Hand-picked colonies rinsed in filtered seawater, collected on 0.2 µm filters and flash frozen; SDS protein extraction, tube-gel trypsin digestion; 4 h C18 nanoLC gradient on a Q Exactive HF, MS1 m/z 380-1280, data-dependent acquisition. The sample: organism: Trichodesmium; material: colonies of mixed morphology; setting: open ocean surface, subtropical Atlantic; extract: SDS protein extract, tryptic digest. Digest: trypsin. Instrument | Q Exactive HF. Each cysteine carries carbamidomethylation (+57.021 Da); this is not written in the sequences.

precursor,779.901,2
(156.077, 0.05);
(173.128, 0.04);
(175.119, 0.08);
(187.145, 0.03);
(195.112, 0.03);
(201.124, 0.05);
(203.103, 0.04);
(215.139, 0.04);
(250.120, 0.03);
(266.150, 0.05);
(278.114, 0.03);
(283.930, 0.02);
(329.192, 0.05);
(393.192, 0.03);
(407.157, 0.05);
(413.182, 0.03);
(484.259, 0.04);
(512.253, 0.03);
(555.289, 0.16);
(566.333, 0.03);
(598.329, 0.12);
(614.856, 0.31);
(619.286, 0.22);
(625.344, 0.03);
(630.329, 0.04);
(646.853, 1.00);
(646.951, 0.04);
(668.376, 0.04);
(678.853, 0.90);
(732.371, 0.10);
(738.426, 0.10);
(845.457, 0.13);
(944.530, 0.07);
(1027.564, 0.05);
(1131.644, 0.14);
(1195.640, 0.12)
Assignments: 175.119 = y1 +R; 393.192 = y3 +AM(+15.99); 619.286 = y5 +PE; 732.371 = y6 +L; 845.457 = y7 +L; 944.530 = y8 +V; 630.329 = y11^2 +PAM(+15.99); 678.853 = y12^2 +P; 203.103 = b2 +TT; 329.192 = y3-64; 555.289 = y5-64; 668.376 = y6-64; 1027.564 = y9-64; 598.329 = y11-64^2; 646.853 = y12-64^2; 266.150 = internal PPA; 512.253 = internal PPAM(+15.99)V
Likeliest peptide: TTPPAM(+15.99)VLLPEAM(+15.99)R
Estimated confidence: very high
Monoisotopic mass: 1557.7895 Da | Share of listed intensity explained: 72% | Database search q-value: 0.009 | Residues whose order the peaks leave open: P4-M6, P10-E11, A12-M13